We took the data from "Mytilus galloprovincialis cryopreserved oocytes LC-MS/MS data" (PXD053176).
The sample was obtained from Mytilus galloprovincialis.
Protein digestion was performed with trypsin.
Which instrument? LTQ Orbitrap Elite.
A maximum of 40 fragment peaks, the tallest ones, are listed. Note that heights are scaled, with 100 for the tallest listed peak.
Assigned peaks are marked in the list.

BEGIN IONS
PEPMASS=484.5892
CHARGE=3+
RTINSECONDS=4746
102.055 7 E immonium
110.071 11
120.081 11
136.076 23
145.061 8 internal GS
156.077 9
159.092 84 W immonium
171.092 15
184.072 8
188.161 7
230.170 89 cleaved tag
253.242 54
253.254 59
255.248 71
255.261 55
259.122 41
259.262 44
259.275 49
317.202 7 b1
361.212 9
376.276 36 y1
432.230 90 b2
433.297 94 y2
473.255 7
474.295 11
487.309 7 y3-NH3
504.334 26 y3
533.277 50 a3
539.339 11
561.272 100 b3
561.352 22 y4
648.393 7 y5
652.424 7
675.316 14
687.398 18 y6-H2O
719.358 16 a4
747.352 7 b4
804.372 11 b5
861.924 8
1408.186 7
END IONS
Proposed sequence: (tmt)-SDEWGSGAGK(tmt) 99%
Modifications: a TMT 6/10/11-plex tag on the N-terminus and a TMT 6/10/11-plex tag on K10
Formula: C57[13C]8H100N14[15N]2O21
Calculated monoisotopic mass: 1450.7458 Da
Precursor mass error: -0.0 ppm
Bond coverage: 9 of 9
Order not fixed by the main ion series: none